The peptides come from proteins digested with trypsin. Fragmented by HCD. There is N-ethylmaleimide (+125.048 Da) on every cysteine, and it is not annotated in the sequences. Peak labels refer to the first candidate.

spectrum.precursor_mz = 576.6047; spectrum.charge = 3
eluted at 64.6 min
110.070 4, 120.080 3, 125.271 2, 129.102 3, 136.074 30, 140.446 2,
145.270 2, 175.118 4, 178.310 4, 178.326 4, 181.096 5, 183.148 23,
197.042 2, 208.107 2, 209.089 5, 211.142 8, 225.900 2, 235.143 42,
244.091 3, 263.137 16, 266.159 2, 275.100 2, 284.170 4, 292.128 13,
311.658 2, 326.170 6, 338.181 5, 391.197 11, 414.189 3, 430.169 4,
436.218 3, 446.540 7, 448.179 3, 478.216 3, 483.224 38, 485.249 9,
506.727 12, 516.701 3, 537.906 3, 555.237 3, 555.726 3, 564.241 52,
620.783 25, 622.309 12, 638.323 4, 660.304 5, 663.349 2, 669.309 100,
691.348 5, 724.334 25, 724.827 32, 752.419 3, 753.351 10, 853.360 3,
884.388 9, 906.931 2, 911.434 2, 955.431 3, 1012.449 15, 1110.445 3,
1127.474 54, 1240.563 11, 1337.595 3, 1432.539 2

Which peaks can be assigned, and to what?
175.118 = y1 +R, 338.181 = y2 +Y, 485.249 = y3 +F, 622.309 = y4 +H, 311.658 = y4++, 753.351 = y5 +M, 884.388 = y6 +M, 955.431 = y7 +A, 478.216 = y7++, 1012.449 = y8 +G, 506.727 = y8++, 1127.474 = y9 +N(+0.98), 564.241 = y9++, 1240.563 = y10 +L, 620.783 = y10++, 669.309 = y11++ +P, 446.540 = y11+++, 263.137 = b2 +VY, 391.197 = b3 +Q, 1110.445 = y9-NH3, 555.726 = y9-NH3++, 724.827 = y12-NH3++, 235.143 = a2, 183.148 = int. PL-CO, 211.142 = int. PL, 244.091 = int. N(+0.98)GA, 292.128 = int. YQ, 326.170 = int. PLN(+0.98), 110.070 = imm. H, 120.080 = imm. F, 136.074 = imm. Y

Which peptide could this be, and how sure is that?
VYQPLN(+0.98)GAMMHFYR
Confidence in the match: 0.99